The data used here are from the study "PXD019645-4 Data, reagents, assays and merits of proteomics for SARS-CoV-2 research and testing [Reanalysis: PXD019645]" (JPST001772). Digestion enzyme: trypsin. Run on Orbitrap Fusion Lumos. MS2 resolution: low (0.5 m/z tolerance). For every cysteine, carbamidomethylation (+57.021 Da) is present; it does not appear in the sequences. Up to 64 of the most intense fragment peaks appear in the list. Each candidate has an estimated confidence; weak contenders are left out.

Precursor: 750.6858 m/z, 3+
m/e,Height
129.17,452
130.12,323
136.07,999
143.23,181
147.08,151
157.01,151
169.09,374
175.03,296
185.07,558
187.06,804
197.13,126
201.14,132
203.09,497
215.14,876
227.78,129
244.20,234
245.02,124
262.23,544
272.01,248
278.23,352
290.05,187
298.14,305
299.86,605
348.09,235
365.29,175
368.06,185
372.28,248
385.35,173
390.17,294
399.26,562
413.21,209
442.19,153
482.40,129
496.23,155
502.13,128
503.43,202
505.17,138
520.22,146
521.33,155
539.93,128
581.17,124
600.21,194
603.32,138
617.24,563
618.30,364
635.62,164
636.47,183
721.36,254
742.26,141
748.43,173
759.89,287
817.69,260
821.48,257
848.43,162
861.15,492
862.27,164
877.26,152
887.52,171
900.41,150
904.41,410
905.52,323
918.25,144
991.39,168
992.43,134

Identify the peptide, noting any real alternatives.
VDTTLSDSYNYSGTENLKDK (99%)

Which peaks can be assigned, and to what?
| m/z | ion |
|---|---|
| 136.07 | imm(Y) |
| 147.08 | y1 |
| 187.06 | a2 |
| 215.14 | b2 |
| 262.23 | y2 |
| 390.17 | y3 |
| 496.23 | y9^2 |
| 617.24 | b6 or y5 |
| 759.89 | y13^2 |
| 817.69 | y14^2 or b15^2 |
| 861.15 | y15^2 |
| 904.41 | y8 |
| 991.39 | y9 |
| 992.43 | y9+i |

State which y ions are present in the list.
y1, y2, y3, y8, y9, y13 and y15.

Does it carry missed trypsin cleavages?
1, C-terminal to K18.